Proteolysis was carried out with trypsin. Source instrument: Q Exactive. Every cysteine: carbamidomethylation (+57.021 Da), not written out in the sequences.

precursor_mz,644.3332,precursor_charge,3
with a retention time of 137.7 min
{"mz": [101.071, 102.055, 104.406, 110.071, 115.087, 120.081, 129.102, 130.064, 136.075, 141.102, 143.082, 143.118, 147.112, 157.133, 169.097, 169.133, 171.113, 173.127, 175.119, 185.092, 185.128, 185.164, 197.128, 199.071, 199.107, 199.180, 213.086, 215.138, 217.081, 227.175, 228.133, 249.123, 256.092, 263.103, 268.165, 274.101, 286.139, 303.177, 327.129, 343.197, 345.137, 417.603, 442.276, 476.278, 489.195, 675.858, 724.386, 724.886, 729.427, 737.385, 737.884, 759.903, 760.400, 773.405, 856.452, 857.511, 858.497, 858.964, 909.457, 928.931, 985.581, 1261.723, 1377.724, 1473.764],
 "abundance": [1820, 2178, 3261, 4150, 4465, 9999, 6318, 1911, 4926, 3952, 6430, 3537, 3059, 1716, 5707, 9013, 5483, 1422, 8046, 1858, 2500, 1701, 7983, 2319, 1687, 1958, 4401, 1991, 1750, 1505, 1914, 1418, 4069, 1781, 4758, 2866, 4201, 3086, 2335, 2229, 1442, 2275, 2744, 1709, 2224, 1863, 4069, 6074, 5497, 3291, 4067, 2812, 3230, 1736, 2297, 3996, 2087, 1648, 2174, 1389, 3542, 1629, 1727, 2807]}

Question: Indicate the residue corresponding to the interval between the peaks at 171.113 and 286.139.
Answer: Gap of 115.026 observed, consistent with residue mass 115.027 for aspartate (D).

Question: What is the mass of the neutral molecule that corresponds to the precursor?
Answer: 1929.978 Da. Working: subtract the proton mass 1.00728 from the m/z, then multiply by 3.

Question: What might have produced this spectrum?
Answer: LGDTAPDFEQKSSIGPLR - secure, 99%

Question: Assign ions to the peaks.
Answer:
| m/z | ion |
|---|---|
| 175.119 | y1 |
| 442.276 | y4 |
| 729.427 | y7 |
| 857.511 | y8 |
| 985.581 | y9 |
| 1473.764 | y13 |
| 737.385 | y13^2+ |
| 909.457 | y17^2+ |
| 171.113 | b2 |
| 286.139 | b3 |
| 143.118 | a2 |
| 256.092 | internal GDT-H2O |
| 268.165 | internal IGP |
| 274.101 | internal GDT |
| 489.195 | internal PDFE |
| 101.071 | immonium Q |
| 102.055 | immonium E |
| 120.081 | immonium F |
| 737.884 | y13^2+ 13C |